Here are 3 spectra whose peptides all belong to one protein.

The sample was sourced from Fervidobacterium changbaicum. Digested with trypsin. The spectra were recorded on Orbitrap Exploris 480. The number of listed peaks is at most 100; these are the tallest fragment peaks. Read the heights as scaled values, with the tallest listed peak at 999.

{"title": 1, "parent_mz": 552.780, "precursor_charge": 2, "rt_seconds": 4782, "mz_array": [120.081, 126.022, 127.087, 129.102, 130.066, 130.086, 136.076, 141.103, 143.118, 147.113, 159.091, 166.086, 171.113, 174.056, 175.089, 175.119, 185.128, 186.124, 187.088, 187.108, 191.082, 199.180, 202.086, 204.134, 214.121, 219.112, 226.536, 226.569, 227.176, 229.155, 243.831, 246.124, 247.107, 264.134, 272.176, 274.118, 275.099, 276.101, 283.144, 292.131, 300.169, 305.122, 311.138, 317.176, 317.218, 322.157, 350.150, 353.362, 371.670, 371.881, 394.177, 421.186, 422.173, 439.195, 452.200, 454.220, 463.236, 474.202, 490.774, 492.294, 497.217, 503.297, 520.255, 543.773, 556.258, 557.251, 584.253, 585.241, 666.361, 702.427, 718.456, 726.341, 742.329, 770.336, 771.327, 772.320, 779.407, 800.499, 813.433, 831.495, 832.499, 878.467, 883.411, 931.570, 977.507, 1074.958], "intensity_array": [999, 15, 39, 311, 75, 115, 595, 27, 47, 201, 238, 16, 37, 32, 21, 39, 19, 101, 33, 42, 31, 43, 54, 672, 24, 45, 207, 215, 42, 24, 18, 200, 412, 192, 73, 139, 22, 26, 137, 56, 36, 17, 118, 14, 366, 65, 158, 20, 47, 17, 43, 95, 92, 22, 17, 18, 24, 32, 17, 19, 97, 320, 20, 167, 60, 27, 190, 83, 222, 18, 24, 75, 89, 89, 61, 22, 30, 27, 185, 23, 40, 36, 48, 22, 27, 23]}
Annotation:
- 120.081: immonium F
- 204.134: y2+
- 136.076: immonium Y
- 317.218: y3+
- 503.297: y4+
- 129.102: y1-H2O+
- 159.091: immonium W
- 666.361: y5+
- 147.113: y1+
- 264.134: a2+
- 584.253: b4-H2O+
- 813.433: y6+
- 543.773: precursor-H2O++
- 350.150: internal YW
- 274.118: b2-H2O+
- 283.144: internal YF-CO
- 311.138: internal YF
- 130.086: y1-NH3+
- 186.124: y2-H2O+
- 497.217: internal FYW
- 421.186: b3-H2O+
- 422.173: b3-NH3+
- 770.336: b5-H2O+
- 272.176: internal WL-CO
- 322.157: internal YW-CO
- 292.131: b2+
- 883.411: b6-H2O+
- 143.118: internal LG-CO
- 187.108: y2-NH3+
- 171.113: internal LG
- 300.169: internal WL
- 474.202: internal YFY
- 463.236: internal YWL
- 439.195: b3+
- 520.255: internal YWLG
Peptide matches: {"QYFYWLGK": "almost certain"}

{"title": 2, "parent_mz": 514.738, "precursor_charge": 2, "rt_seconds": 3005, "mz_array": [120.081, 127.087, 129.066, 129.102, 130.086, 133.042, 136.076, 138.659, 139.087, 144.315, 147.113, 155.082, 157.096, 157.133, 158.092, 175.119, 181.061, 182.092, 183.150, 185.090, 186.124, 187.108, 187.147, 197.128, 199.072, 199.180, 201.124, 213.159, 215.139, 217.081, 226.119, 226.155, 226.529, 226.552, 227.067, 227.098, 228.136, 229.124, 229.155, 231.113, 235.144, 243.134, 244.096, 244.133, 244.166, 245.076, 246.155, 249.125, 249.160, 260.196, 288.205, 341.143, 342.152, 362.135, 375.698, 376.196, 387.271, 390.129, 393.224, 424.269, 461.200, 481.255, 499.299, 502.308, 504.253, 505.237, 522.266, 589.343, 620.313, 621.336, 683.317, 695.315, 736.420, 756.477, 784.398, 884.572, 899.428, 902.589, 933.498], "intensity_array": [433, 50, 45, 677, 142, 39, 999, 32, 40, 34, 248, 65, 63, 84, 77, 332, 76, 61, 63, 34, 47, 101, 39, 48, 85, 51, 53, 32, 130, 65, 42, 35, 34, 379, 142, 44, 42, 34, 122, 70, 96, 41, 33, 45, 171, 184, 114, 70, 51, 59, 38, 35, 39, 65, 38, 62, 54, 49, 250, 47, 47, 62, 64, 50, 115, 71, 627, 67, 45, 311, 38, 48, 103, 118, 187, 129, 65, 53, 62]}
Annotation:
- 136.076: immonium Y
- 522.266: y4+
- 120.081: immonium F
- 175.119: y1+
- 621.336: y5+
- 393.224: y3+
- 784.398: y6+
- 245.076: b2+
- 227.067: b2-H2O+
- 504.253: y4-H2O+
- 246.155: y2+
- 158.092: y1-NH3+
- 505.237: y4-NH3+
- 899.428: y7+
- 217.081: a2+
- 376.196: y3-NH3+
- 390.129: b3-H2O+
Peptide matches: {"EDYVEFAR": "almost certain"}

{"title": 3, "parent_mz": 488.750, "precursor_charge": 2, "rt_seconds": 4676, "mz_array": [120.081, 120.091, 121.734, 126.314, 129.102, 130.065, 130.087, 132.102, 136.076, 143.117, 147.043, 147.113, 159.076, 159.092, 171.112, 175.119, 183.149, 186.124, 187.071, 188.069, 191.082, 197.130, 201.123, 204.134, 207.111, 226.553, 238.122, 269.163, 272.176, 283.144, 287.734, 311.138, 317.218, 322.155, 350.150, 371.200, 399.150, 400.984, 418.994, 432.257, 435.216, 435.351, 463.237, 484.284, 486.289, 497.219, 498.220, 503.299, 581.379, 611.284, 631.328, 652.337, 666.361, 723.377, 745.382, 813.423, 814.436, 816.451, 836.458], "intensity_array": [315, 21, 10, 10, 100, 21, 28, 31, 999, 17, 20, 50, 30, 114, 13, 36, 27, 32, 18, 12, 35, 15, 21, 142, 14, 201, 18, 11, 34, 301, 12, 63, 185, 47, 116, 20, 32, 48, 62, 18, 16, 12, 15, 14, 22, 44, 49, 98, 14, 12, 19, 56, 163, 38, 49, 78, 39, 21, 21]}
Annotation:
- 136.076: immonium Y
- 120.081: immonium F
- 283.144: a2+
- 317.218: y3+
- 666.361: y5+
- 204.134: y2+
- 350.150: internal YW
- 159.092: immonium W
- 129.102: y1-H2O+
- 503.299: y4+
- 813.423: y6+
- 311.138: b2+
- 147.113: y1+
- 322.155: internal YW-CO
- 497.219: internal FYW
- 186.124: y2-H2O+
- 130.087: y1-NH3+
- 143.117: internal LG-CO
- 463.237: internal YWL
- 171.112: internal LG
Peptide matches: {"YFYWLGK": "almost certain"}

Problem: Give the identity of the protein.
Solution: ABC transporter permease (CBS1_06680, A0ABX5QSQ9).

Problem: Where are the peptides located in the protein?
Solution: QYFYWLGK (65-72), YFYWLGK (66-72), EDYVEFAR (217-224).

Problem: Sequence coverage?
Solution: The peptides cover 16 of the 321 residues, i.e. 5%.